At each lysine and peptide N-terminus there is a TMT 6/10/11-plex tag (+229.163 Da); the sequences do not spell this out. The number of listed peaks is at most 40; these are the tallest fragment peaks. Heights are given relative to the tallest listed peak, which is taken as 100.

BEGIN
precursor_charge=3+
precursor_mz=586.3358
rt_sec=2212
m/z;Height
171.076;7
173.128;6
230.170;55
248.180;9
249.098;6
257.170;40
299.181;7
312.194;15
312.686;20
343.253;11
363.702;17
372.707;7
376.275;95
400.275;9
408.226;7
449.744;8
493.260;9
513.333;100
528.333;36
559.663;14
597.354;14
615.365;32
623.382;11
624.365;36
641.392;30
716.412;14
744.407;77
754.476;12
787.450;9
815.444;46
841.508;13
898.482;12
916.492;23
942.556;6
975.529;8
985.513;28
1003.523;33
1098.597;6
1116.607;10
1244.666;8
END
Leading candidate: LGQSEATSLQHK
Estimated confidence: 99%
Modifications: only the fixed ones
Monoisotopic mass: 1755.9885 Da
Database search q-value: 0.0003
Species: Drosophila melanogaster
Annotated peaks: 376.275 = y1, 513.333 = y2, 257.170 = y2 2+, 641.392 = y3, 754.476 = y4, 841.508 = y5, 942.556 = y6, 343.253 = b1, 400.275 = b2, 528.333 = b3, 615.365 = b4, 744.407 = b5, 815.444 = b6, 916.492 = b7, 1003.523 = b8, 1116.607 = b9, 1244.666 = b10, 623.382 = y3-H2O, 624.365 = y3-NH3, 312.686 = y3-NH3 2+, 597.354 = b4-H2O, 898.482 = b7-H2O, 985.513 = b8-H2O, 1098.597 = b9-H2O, 716.412 = a5, 787.450 = a6, 975.529 = a8, 230.170 = intact tag

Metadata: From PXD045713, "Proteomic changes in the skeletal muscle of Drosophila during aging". The analysed material came from Drosophila melanogaster. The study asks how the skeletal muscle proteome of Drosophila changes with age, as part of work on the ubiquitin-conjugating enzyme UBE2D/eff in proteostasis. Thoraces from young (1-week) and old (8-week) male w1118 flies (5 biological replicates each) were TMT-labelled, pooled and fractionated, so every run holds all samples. The protease here was trypsin. Fragment spectra were generated by HCD and measured on Orbitrap Fusion.